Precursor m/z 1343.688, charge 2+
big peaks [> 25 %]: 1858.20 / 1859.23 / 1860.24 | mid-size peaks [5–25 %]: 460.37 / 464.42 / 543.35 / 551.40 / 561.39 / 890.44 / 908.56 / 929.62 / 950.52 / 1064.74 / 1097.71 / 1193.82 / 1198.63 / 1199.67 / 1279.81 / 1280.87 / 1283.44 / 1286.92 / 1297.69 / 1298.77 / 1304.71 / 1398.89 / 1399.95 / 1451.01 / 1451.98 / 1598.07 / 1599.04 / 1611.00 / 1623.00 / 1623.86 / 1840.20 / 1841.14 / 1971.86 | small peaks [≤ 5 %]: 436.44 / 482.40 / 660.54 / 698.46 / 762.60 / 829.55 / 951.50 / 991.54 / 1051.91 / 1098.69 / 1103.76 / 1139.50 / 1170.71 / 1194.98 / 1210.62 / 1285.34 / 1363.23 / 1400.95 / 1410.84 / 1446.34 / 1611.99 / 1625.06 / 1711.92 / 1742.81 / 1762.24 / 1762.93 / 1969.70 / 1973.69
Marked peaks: 460.37 -> y4 | 464.42 -> b5-18 | 482.40 -> b5 | 543.35 -> y5-18 | 551.40 -> b6-18 | 561.39 -> y5 | 660.54 -> y6 | 698.46 -> b7-18 | 829.55 -> b8 | 908.56 -> y8 or b9-18 | 929.62 -> y16^2 | 1064.74 -> y10 | 1193.82 -> y11 | 1194.98 -> y11+i | 1304.71 -> y12-18 | 1451.01 -> y13 | 1451.98 -> y13+i | 1598.07 -> y14 | 1599.04 -> y14+i | 1623.00 -> b14 | 1840.20 -> y16-18 | 1858.20 -> y16 | 1859.23 -> y16+i
Leading candidate: [-17.0265]-QGLTVSFIPYFKEEGVFTVTPDTK (confidence 0.90)
PTMs: cyclisation to pyroglutamate on the N-terminus
Calculated monoisotopic mass: 2685.3578 Da
Protein: CUB domain-containing protein 1 (CDCP1, Q9H5V8)
Protein positions: 531-554
Observed mass: 2685.361 Da
Order not shown by the fragments: Q1-V5, S6-I8, P9-Y10, K12-E13, G15-T18, P21-K24

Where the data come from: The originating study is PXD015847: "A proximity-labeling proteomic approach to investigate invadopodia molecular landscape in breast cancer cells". The sample was taken from Homo sapiens. The sample: strain: MDA-MB-231; material: cells; extract: avidin pulldown of biotinylated proteins. Digested with trypsin. MS/MS acquired on LTQ Orbitrap Velos. Fragment tolerance: 0.5 m/z.